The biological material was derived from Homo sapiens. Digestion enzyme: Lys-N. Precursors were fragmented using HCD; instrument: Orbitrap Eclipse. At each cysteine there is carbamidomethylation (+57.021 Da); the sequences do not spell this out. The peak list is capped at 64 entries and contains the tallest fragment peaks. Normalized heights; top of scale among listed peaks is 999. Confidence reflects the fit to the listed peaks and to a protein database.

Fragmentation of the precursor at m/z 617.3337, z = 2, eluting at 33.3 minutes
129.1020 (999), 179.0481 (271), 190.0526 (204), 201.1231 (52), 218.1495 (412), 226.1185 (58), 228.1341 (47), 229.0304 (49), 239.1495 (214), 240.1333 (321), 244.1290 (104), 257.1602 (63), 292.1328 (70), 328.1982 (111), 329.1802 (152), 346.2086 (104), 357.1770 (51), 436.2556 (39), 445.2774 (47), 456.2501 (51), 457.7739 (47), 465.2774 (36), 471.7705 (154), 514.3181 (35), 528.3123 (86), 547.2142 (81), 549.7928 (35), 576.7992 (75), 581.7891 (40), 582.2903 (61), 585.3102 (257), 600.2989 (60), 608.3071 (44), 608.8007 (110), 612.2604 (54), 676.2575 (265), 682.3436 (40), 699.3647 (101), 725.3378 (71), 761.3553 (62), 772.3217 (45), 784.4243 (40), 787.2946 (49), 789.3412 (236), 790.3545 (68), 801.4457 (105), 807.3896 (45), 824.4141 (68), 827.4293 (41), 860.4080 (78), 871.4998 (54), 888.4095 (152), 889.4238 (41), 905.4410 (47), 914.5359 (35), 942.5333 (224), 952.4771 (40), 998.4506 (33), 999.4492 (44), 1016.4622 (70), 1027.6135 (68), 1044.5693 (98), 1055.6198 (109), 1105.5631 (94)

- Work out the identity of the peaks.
  y(1) +C 179.0481 | y(2) +I 292.1328 | y(8) 905.4410 | y(10) +SL 1105.5631 | b(8) 871.4998 | b(8)++ 436.2556 | b(9) +A 942.5333 | b(9)++ 471.7705 | b(10) +I 1055.6198 | b(10)++ 528.3123 | a(9) 914.5359

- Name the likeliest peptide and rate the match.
  KSLSREAVAIC, confident